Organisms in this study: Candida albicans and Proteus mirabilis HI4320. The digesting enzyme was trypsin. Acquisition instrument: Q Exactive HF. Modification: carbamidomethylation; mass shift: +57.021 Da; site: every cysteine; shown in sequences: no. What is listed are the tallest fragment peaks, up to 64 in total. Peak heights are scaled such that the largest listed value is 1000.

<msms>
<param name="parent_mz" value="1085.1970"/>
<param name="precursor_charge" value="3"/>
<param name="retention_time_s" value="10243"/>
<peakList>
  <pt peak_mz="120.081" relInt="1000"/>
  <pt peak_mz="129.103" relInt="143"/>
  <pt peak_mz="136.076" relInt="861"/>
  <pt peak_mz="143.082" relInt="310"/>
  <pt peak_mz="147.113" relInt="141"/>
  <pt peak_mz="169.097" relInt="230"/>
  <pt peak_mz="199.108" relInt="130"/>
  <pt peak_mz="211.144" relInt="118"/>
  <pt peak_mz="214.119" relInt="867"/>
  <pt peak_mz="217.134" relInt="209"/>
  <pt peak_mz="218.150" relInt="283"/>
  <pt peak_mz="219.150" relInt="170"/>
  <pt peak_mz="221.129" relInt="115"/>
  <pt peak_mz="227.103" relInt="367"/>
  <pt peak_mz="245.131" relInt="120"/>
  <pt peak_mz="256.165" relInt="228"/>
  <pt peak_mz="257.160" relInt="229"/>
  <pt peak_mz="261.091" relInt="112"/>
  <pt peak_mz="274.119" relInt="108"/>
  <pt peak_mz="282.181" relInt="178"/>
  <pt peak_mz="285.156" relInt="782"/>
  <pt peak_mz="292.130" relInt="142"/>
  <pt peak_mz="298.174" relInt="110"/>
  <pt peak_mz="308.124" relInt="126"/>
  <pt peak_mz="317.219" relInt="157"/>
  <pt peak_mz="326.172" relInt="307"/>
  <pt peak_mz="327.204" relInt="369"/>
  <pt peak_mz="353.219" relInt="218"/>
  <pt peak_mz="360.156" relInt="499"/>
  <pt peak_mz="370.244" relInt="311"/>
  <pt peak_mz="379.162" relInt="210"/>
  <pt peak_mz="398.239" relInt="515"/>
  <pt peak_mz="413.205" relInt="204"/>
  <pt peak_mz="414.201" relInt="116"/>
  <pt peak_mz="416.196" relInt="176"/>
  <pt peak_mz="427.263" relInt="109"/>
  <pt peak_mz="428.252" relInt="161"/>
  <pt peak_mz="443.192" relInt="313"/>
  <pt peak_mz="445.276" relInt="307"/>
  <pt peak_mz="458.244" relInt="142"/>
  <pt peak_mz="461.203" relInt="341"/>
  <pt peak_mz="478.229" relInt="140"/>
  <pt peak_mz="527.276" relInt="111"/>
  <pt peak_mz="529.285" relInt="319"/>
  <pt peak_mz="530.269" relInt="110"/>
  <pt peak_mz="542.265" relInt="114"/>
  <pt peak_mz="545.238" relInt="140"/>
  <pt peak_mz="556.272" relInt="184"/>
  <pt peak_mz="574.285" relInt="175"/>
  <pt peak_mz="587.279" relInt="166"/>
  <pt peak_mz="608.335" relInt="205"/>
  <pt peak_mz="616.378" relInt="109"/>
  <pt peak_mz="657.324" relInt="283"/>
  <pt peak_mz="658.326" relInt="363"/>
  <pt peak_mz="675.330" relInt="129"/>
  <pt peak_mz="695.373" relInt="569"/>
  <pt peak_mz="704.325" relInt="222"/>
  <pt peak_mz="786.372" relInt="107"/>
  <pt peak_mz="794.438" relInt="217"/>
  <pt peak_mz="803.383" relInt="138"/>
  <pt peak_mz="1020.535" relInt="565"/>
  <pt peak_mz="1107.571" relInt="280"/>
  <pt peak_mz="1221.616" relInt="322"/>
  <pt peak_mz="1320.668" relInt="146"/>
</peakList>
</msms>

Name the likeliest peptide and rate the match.
AAAALMEPFDTITFSGYFVNSPEVSYQVAK, probability 0.99

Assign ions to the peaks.
- 147.113: y1
- 218.150: y2
- 317.219: y3
- 445.276: y4
- 608.335: y5
- 695.373: y6
- 794.438: y7
- 1020.535: y9
- 1107.571: y10
- 1221.616: y11
- 1320.668: y12
- 143.082: b2
- 214.119: b3
- 285.156: b4
- 398.239: b5
- 529.285: b6
- 658.326: b7
- 129.103: y1-H2O
- 428.252: y4-NH3
- 257.160: a4
- 370.244: a5
- 199.108: int EP-CO
- 227.103: int EP
- 245.131: int LM
- 256.165: int AAL
- 261.091: int ME
- 292.130: int YQ
- 308.124: int SGY
- 326.172: int PEV
- 327.204: int AAAL
- 360.156: int PFD
- 379.162: int SYQ
- 413.205: int SPEV
- 461.203: int PFDT
- 478.229: int VSYQ
- 574.285: int PFDTI
- 704.325: int PEVSYQ
- 120.081: imm(F)
- 136.076: imm(Y)

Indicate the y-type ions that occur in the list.
y1, y2, y3, y4, y5, y6, y7, y9, y10, y11 and y12.